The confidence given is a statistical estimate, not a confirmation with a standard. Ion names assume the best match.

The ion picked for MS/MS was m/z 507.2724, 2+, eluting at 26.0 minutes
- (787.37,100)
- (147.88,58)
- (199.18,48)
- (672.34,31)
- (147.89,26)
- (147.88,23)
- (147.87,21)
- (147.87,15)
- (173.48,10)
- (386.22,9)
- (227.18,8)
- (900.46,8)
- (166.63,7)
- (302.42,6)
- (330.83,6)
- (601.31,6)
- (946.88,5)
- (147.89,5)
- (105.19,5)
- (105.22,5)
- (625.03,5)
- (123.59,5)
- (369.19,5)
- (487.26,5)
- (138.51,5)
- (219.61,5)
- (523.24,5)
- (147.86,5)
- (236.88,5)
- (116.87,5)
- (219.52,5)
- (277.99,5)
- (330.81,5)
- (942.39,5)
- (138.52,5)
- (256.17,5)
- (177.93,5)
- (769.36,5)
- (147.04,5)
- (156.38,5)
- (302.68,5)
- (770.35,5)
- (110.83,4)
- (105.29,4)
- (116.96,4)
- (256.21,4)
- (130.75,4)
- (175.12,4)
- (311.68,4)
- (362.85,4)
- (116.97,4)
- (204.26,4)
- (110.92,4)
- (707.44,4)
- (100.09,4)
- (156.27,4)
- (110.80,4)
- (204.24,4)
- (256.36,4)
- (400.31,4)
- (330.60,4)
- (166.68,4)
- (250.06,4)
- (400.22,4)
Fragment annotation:
mz,ion
175.12,y1
199.18,a2
227.18,b2
369.19,y3-NH3
386.22,y3
487.26,y4
601.31,y5
672.34,y6
769.36,y7-H2O
770.35,y7-NH3
787.37,y7
900.46,y8
Candidate peptides: {"LLDANTPNR": "99%"}
Mods: none
Chemical formula: C42H72N14O15
Theoretical neutral mass: 1012.5302 Da
Precursor error: +0.1 ppm
Share of listed intensity explained: 39%
Protein: Adenylyl-sulphate reductase, alpha subunit (aprA, Q72DT2)
Protein's organism: Nitratidesulfovibrio vulgaris
Observed mass: 1012.530 Da

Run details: Sample species: Nitratidesulfovibrio vulgaris str. Hildenborough. The sample: strain: Hildenborough DSM 644; material: whole cell pellet; treatment: no sulfamethoxazole; dose: 0 µM; medium: hydrogen, acetate, sulfate; time: day 31, late stationary phase; extract: tryptic digest of crude extract. Protease: trypsin. Spectra were acquired by HCD fragmentation; the instrument was Orbitrap Fusion.